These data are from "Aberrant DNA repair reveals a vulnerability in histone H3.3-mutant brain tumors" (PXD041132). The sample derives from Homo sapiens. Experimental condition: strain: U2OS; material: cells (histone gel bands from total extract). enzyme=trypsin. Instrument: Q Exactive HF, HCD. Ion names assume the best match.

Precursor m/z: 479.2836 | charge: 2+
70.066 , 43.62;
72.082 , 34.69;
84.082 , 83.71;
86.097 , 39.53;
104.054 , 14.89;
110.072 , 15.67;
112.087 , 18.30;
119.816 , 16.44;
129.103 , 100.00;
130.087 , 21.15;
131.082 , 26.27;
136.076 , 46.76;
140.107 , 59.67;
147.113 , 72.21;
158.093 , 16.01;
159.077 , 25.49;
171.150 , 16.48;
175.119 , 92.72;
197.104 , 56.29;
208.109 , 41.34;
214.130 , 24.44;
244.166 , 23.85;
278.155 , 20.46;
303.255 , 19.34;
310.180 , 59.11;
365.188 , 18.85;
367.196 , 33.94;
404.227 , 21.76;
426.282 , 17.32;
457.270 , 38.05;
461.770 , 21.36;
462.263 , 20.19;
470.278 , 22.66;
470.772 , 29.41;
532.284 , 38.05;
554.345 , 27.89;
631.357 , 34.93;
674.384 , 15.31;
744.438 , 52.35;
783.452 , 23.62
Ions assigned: y1 +R (175.119), y3 +TQ (404.227), y4 +Q (532.284), y5 +V (631.357), y6 +L (744.438), b2 +GR (214.130), b4 +LV (426.282), b5 +Q (554.345), b7 +TQ (783.452), y1-NH3 (158.093), b2-NH3 (197.104), p-H2O^2+ (470.278), p-NH3^2+ (470.772), V immonium (72.082), L/I immonium (86.097), R-NH3 immonium (112.087)
Possible peptides:
  GRLVQTQR, probability 99%
PTMs: none | Molecular formula: C39H72N16O12 | Theoretical neutral mass: 956.5516 Da | Intensity explained: 39% | Bonds covered: 5 of 7 | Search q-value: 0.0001 | Neutral mass: 956.553 Da | Residues the ladder does not order: G1-R2, T6-Q7